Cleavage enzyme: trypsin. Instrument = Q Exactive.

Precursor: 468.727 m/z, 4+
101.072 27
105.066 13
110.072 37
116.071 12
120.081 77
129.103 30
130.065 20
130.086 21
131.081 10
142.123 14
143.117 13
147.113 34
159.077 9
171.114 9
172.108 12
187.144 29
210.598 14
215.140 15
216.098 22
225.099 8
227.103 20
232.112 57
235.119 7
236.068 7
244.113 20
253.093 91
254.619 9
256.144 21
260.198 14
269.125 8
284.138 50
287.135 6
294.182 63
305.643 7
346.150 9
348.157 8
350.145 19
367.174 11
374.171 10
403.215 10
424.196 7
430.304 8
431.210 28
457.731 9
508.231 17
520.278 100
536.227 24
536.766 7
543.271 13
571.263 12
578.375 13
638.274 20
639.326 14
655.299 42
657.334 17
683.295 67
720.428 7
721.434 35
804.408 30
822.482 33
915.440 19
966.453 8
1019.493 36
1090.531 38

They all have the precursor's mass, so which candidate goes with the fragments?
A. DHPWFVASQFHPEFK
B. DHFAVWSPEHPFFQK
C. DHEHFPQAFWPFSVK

Answer: A, DHPWFVASQFHPEFK. Matched b and y ions stand at 11 for A, 2 for B and 2 for C.

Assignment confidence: firm
Annotation: 101.072 -> imm(Q), 110.072 -> imm(H), 120.081 -> imm(F), 129.103 -> y1-H2O, 130.086 -> y1-NH3, 131.081 -> int AS-CO, 143.117 -> int VA-CO, 147.113 -> y1, 159.077 -> int AS, 171.114 -> int VA, 216.098 -> int SQ, 225.099 -> a2, 227.103 -> int PE, 235.119 -> int HP, 253.093 -> b2, 256.144 -> int PW-CO, 269.125 -> int ASQ-H2O, 284.138 -> int PW, 287.135 -> int ASQ, 294.182 -> y2, 350.145 -> b3, 374.171 -> int PEF, 431.210 -> int PWF, 457.731 -> y7-H2O 2+, 508.231 -> a4, 520.278 -> y4, 536.227 -> b4, 536.766 -> y9-H2O 2+, 639.326 -> y5-H2O, 655.299 -> a5, 657.334 -> y5, 683.295 -> b5, 804.408 -> y6, 915.440 -> y7-NH3, 1019.493 -> y8, 1090.531 -> y9